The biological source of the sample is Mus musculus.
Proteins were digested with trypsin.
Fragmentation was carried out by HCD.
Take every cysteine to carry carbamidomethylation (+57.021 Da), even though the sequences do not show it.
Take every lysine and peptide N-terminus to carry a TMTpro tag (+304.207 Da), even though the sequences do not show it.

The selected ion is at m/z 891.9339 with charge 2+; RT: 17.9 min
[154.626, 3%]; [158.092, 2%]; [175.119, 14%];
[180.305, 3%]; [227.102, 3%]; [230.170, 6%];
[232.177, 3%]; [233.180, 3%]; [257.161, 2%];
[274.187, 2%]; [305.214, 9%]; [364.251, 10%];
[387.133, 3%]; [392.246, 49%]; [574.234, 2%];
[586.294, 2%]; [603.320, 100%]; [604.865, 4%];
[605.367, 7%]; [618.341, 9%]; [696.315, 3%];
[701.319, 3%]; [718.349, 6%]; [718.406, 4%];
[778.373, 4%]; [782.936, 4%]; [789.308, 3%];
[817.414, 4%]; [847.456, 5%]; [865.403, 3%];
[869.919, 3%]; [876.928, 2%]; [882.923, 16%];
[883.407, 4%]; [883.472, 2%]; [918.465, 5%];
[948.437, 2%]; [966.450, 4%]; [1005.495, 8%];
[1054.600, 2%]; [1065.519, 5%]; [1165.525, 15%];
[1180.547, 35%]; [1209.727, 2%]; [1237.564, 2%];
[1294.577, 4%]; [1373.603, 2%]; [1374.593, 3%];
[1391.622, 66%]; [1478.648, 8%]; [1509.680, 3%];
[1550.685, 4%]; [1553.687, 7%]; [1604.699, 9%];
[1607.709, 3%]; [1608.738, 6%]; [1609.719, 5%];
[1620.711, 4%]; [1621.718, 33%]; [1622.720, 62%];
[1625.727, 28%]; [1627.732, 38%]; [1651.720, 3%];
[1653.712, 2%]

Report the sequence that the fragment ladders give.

From precursor m/z 891.9339 and charge 2+, the neutral mass comes to 1781.853 Da.

y series, reading in from the C-terminus, initial value water plus a proton (19.018):
y1 175.119: +156.101 = R
y2 274.187: +99.068 = V
y(n) 603.320: +329.133 = residues left unassigned
y(n) 718.349: +115.029 = D
y(n) 817.414: +99.065 = V
y(n) 918.465: +101.051 = T
y(n) 1005.495: +87.030 = S
y(n) 1165.525: +160.030 = C(+57.02)
y(n) 1391.622: +226.097 = tentatively E + P, order unknown
From the final y ion to the whole peptide (MH+): 391.24 = S with the terminal +304.21

With a proton (1.007) as the starting point, the b ladder from the N-terminus reads:
b1 392.246: +391.239 = S with the terminal +304.21
b3 618.341: +226.095 = tentatively E + P, order unknown
b4 778.373: +160.032 = C(+57.02)
b5 865.403: +87.030 = S
b6 966.450: +101.047 = T
b7 1065.519: +99.069 = V
b8 1180.547: +115.028 = D
b9 1237.564: +57.017 = G
b(n) 1509.680: +272.116 = residues left unassigned
b(n) 1608.738: +99.058 = V
How far from the last b ion to MH+ minus water? 156.11 = R

Putting the steps together: S[gap 226.095]CSTVDG[gap 272.116]VR. This is not a full sequence.

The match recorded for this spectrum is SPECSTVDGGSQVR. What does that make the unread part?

226.095 Da is PE, whose residues add up to 226.095.
272.116 Da is GSQ, whose residues add up to 272.112.
Its calculated mass is 1781.854 Da, and the precursor gives 1781.853.

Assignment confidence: firm
Annotation: 158.092 [y1-NH3] | 175.119 [y1] | 227.102 [internal-PE] | 257.161 [y2-NH3] | 274.187 [y2] | 305.214 [tag ion] | 364.251 [a1] | 387.133 [internal-PEC] | 392.246 [b1] | 586.294 [y6-NH3] | 603.320 [y6] | 618.341 [b3] | 696.315 [y13^2] | 701.319 [y7-NH3] | 718.349 [y7] | 778.373 [b4] | 817.414 [y8] | 865.403 [b5] | 882.923 [prec-H2O^2] | 918.465 [y9] | 948.437 [b6-H2O] | 966.450 [b6] | 1005.495 [y10] | 1065.519 [b7] | 1165.525 [y11] | 1180.547 [b8] | 1237.564 [b9] | 1373.603 [y13-H2O] | 1374.593 [y13-NH3] | 1391.622 [y13] | 1509.680 [b12] | 1608.738 [b13]